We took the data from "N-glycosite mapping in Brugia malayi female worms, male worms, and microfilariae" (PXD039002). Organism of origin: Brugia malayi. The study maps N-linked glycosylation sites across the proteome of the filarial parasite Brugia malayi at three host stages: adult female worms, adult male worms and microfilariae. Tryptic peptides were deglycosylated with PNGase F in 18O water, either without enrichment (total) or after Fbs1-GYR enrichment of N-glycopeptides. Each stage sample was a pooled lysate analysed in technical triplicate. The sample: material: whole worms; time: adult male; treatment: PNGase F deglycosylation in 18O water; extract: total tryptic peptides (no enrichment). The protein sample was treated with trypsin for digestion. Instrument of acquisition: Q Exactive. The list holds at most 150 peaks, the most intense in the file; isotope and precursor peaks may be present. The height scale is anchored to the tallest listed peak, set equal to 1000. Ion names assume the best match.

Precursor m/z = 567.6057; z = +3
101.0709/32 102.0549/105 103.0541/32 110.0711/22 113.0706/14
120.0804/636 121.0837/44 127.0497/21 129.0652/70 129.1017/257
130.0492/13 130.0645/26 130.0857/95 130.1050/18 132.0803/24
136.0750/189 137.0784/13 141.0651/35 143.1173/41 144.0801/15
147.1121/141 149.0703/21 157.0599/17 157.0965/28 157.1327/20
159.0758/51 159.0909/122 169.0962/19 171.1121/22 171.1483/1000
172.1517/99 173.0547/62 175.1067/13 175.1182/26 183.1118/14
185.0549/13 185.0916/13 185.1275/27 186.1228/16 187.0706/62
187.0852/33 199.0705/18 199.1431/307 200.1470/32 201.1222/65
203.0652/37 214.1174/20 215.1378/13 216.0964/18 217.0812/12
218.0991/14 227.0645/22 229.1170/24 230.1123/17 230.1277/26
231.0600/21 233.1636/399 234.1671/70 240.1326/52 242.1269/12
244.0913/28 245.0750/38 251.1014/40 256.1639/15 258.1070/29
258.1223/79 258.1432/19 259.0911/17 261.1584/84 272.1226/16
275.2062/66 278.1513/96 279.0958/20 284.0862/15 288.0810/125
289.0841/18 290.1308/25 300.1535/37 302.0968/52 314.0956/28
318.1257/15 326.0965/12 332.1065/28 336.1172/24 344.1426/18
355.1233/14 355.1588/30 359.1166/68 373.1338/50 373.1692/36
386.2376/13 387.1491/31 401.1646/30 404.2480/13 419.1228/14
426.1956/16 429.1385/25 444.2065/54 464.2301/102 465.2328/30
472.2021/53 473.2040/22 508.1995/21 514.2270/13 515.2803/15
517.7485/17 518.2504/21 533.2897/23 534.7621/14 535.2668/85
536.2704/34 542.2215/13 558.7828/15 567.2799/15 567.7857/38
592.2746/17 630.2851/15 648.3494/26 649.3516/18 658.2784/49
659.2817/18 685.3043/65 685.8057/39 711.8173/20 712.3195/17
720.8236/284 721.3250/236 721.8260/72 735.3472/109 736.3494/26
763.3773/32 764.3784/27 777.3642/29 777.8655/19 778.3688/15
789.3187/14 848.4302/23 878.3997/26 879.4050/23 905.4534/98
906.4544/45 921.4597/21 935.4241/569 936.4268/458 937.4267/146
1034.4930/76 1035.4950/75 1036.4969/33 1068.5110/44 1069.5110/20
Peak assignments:
ion	m/z
y1+ +K	147.1121
y2+ +K	275.2062
y3+ +E	404.2480
y4+ +E	533.2897
y6+ +SD	735.3472
y7+ +I	848.4302
y8+ +G	905.4534
y9+ +Y	1068.5110
y9++	534.7621
y10++ +D	592.2746
y12++ +GE	685.3043
y13++ +A	720.8236
y14++ +I	777.3642
b2+ +FI	261.1584
y1-H2O+	129.1017
y1-NH3+	130.0857
y3-H2O+	386.2376
y4-H2O+	515.2803
y4-H2O++	258.1432
y13-H2O++	711.8173
a2+	233.1636
int. AGE	258.1070
int. GED-H2O	284.0862
int. GED	302.0968
int. SDE-H2O	314.0956
int. SDE	332.1065
int. DYG	336.1172
int. AGED	373.1338
int. GISD	373.1692
immonium E	102.0549
immonium F	120.0804
immonium Y	136.0750
immonium F isotope	121.0837
immonium Y isotope	137.0784
a2+ isotope	234.1671
y12++ isotope	685.8057
y13-H2O++ isotope	712.3195
y13++ isotope	721.3250
y13++ 2nd isotope	721.8260
y6+ isotope	736.3494
y14++ isotope	777.8655
y14++ 2nd isotope	778.3688
y8+ isotope	906.4544
y9+ isotope	1069.5110
Hits:
1) FIAGEDYGISDEEKK, probability 99%
Mods: none | Mass error: +0.7 ppm | Matched intensity: 39% | Bonds covered: 12 of 14 | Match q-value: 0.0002 | Taxon: Brugia malayi | Observed mass: 1699.795 Da | Residues the ladder does not order: G4-E5, S10-D11
Further peaks fit a co-eluting peptide: VVGDDIAWMK (2+, m/z 567.29): b2+ 199.1431, b3+ 256.1639, y2+ 278.1513, y3+ 464.2301, y4+ 535.2668, y5+ 648.3494, y6+ 763.3773, y7+ 878.3997, y8+ 935.4241, y9+ 1034.4930